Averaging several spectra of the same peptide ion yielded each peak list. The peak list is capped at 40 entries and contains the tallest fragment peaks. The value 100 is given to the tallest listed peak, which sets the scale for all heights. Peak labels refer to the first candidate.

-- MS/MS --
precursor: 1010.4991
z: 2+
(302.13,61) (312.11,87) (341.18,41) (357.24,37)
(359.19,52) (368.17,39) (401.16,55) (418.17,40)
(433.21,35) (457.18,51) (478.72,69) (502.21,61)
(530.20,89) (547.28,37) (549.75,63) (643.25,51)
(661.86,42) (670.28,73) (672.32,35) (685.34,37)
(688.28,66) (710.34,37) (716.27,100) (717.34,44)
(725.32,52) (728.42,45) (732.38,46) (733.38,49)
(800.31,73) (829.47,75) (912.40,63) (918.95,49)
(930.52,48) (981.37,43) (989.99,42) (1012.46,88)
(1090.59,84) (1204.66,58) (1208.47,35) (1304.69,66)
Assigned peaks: a3 (302.13); b3-H2O (312.11); y3-H2O (341.18); y3 (359.19); b4 (401.16); a5 (502.21); b5 (530.20); a6 (688.28); b6 (716.27); b8-H2O (912.40); y10 (1090.59); y12 (1304.69)
Shortlist:
  AEEAEWTLSGFDILVPDK | probable, 90%
Mods: none | Formula: C92H138N20O31 | Residues the ladder does not order: A1-A4, T7-L8, S9-V15, P16-K18

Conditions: This one is from Zea mays. Fragmentation type: CID.